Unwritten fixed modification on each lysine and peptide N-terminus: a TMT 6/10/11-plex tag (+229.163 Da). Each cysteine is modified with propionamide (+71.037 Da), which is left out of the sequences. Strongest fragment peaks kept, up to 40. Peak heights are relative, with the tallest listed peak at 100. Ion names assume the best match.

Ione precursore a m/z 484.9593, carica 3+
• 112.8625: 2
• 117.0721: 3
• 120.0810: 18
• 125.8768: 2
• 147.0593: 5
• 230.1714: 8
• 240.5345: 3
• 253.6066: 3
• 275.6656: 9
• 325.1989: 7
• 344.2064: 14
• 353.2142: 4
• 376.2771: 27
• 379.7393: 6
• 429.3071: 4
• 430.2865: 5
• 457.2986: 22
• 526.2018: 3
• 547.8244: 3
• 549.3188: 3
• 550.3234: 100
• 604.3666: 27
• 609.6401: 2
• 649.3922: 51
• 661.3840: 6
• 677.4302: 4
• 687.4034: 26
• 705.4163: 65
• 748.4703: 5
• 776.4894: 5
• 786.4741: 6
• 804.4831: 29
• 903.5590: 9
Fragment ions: 376.2771 y1, 550.3234 y2, 275.6656 y2(2+), 649.3922 y3, 325.1989 y3(2+), 457.2986 b3, 604.3666 b4, 705.4163 b5, 804.4831 b6, 903.5590 b7, 687.4034 b5-18, 786.4741 b6-18, 429.3071 a3, 776.4894 a6, 120.0810 imm(F), 230.1714 cleaved tag
Suggested sequence: VGAFTVVCK
How sure: confident
Modifications: only the fixed ones
Chemical formula: C61[13C]8H115N13[15N]2O16S
Error: -1.1 ppm
Bonds covered: 6 of 8
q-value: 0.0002
From protein: Aspartate aminotransferase, mitochondrial (Got2, P05202)
Residues: 288-296
Taxon: Mus musculus

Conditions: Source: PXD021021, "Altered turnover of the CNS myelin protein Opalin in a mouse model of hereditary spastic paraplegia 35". Organism: Mus musculus. Conditions of this sample: material: brain myelin; mixed conditions: wild type and FA2H knockout at 6, 13 and 17 months. Digest: trypsin. Note that the instrument was LTQ Orbitrap Velos. These are deconvoluted peaks, so an ion of higher charge, the precursor included, can appear at its 1+ m/z.